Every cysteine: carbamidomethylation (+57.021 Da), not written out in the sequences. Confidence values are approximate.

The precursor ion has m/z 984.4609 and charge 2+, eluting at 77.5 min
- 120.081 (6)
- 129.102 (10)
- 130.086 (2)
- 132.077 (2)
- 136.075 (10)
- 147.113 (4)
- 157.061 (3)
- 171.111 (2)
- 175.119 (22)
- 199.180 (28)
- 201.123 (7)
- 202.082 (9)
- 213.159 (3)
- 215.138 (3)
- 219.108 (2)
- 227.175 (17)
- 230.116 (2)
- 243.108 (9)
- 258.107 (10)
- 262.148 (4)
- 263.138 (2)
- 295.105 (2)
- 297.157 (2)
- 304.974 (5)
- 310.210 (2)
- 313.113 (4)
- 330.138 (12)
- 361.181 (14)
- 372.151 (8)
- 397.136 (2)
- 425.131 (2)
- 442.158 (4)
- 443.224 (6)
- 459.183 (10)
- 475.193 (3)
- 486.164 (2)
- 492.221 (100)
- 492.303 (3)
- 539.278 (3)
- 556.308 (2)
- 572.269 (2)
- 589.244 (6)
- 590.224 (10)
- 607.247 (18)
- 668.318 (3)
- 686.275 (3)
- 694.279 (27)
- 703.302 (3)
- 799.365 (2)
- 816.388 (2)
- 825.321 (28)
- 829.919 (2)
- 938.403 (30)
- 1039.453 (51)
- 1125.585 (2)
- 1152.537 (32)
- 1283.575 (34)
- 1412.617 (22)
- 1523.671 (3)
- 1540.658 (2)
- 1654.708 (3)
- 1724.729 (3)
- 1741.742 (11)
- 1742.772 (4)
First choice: ILSNQEMLTLMSN[+0.9840]MGER
Assignment confidence: near certain
Modifications: deamidation on N13 | Theoretical neutral mass: 1966.9162 Da | Explained intensity: 85% | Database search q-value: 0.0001 | Protein match: Synaptonemal complex protein 2 (Sycp2, Q9CUU3) | Taxon: Mus musculus | Observed mass: 1966.907 Da | Order not shown by the fragments: G15-E16
Interpreted peaks:
  175.119 y1+
  199.180 a2+
  201.123 internal-LS
  202.082 internal-SN
  215.138 internal-LT
  227.175 b2+
  243.108 internal-NQ
  258.107 internal-QE
  330.138 internal-SNQ
  361.181 y3+
  372.151 internal-NQE
  443.224 internal-LSNQ
  459.183 internal-SNQE
  475.193 y4-NH3+
  492.221 y4+
  539.278 b5-NH3+
  556.308 b5+
  589.244 y5-H2O+
  590.224 y5-NH3+
  607.247 y5+
  668.318 b6-NH3+
  694.279 y6+
  799.365 b7-NH3+
  816.388 b7+
  825.321 y7+
  938.403 y8+
  1039.453 y9+
  1125.585 b10-H2O+
  1152.537 y10+
  1283.575 y11+
  1412.617 y12+
  1540.658 y13+
  1654.708 y14+
  1724.729 y15-NH3+
  1741.742 y15+

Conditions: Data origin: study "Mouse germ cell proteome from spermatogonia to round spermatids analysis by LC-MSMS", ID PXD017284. The sample was sourced from Mus musculus. The sample: material: male germ cells; fraction: fraction 3. Proteolysis: trypsin. These are HCD spectra acquired on Q Exactive HF.